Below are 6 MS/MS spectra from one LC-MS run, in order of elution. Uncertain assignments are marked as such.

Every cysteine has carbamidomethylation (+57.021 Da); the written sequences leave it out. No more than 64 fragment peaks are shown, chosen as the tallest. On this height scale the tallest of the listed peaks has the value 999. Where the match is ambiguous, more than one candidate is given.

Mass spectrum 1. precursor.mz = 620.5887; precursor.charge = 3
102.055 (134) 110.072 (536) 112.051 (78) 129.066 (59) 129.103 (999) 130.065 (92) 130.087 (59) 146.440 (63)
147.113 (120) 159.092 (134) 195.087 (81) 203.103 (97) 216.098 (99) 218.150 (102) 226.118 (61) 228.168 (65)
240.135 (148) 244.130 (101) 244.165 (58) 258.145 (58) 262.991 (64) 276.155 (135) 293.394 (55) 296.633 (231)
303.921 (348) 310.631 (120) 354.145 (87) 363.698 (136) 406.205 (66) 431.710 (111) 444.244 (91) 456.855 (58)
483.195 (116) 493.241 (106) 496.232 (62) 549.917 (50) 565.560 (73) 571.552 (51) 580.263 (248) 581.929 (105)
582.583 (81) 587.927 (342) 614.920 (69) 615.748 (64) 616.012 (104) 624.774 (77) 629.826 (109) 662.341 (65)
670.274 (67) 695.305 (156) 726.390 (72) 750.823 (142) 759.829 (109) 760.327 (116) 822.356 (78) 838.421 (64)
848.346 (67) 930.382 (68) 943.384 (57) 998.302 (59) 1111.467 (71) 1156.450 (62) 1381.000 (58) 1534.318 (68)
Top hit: no reliable match

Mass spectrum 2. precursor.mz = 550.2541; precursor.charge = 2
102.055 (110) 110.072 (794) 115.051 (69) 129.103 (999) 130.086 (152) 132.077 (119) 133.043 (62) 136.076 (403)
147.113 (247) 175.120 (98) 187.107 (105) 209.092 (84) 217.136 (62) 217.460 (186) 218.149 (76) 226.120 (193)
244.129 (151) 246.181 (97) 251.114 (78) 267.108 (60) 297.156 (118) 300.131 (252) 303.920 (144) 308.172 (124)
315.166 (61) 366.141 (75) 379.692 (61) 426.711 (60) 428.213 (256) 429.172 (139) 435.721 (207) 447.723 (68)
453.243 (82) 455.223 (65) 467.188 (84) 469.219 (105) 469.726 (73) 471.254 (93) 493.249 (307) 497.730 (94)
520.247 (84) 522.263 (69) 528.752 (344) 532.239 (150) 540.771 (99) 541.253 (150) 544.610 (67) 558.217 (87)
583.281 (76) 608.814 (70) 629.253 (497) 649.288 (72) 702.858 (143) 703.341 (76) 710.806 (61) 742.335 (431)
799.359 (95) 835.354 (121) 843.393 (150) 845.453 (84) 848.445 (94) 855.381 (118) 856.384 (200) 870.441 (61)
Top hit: no reliable match

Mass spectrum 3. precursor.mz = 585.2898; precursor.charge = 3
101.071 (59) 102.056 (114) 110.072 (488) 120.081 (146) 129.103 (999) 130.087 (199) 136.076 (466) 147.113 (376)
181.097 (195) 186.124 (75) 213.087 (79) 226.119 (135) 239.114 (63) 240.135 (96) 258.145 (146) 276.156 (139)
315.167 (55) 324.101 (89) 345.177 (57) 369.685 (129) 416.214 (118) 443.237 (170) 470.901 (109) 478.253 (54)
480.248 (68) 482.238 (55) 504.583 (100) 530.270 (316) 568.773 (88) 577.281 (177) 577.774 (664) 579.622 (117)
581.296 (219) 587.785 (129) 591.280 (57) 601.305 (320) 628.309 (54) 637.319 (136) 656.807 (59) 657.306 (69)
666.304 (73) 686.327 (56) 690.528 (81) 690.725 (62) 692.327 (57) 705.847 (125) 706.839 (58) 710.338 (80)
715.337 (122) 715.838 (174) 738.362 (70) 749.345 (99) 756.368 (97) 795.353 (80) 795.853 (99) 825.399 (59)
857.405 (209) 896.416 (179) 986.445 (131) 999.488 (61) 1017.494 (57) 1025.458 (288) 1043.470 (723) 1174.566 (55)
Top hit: unknown
Some peaks fit a peptide that may have been co-isolated: KGEFETGFEK, charge 2, m/z 586.29; its peaks: y(1) 147.113, b(2) 186.124, y(2) 276.156, b(3) 315.167, y(4) 480.248, y(5) 581.296, b(5) 591.280, b(6) 692.327, y(6) 710.338, b(7) 749.345, y(7) 857.405, b(8) 896.416, y(8) 986.445, b(9) 1025.458, y(9) 1043.470

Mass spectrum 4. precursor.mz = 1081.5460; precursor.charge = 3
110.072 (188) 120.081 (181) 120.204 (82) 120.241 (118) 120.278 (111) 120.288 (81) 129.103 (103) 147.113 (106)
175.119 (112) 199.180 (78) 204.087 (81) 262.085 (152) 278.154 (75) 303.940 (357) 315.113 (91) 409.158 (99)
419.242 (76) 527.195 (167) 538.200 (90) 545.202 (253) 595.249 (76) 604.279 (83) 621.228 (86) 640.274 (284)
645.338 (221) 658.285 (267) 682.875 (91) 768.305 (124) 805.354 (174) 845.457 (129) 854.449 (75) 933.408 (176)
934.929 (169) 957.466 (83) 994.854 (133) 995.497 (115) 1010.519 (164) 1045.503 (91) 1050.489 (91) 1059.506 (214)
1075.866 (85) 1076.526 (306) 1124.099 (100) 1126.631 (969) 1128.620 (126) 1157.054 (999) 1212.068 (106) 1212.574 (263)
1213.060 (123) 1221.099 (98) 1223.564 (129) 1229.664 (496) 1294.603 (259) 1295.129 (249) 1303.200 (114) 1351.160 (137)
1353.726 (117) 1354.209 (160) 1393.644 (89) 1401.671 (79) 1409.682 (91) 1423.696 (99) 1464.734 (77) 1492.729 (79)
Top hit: no confident match

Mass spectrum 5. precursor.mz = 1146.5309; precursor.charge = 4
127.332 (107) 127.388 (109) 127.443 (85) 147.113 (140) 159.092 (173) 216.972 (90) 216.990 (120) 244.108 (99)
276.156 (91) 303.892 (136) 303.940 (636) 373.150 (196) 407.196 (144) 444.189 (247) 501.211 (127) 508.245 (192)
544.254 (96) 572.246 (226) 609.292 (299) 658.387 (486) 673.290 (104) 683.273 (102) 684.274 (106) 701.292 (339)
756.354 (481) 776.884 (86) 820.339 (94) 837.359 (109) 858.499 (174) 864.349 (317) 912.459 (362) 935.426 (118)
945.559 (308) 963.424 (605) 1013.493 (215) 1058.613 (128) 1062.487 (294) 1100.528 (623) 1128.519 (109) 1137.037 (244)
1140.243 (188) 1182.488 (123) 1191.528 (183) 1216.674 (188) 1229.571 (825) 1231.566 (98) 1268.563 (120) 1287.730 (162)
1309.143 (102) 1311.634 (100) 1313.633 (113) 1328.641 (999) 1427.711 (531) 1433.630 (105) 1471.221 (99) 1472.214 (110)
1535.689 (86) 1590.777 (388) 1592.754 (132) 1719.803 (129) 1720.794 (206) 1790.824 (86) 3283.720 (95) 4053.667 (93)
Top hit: no reliable match
Some peaks fit a peptide that may have been co-isolated: WGEAGAEYVVESTGVFTTMEK, charge 2, m/z 1146.03; its peaks: y(1) 147.113, b(2) 244.108, y(2) 276.156, b(3) 373.150, y(3) 407.196, b(4) 444.189, b(5) 501.211, y(4) 508.245, b(6) 572.246, y(5) 609.292, b(7) 701.292, y(6) 756.354, b(8) 864.349, b(9) 963.424, y(9) 1013.493, b(10) 1062.487, y(10) 1100.528, b(11) 1191.528, y(11) 1229.571, y(12) 1328.641, y(13) 1427.711, y(14) 1590.777

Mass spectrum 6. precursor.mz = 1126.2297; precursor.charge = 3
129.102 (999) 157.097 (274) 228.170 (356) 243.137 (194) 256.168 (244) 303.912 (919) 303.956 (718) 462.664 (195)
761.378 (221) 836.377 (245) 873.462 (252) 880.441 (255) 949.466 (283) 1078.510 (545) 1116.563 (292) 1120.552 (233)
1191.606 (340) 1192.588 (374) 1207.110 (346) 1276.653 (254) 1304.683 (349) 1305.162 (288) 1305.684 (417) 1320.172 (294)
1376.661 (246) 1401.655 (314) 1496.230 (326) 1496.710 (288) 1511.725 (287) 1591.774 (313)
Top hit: no reliable match

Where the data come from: Species: Mus musculus. Enzymatic digestion was performed using trypsin. Run on Q Exactive HF-X, fragmented with HCD.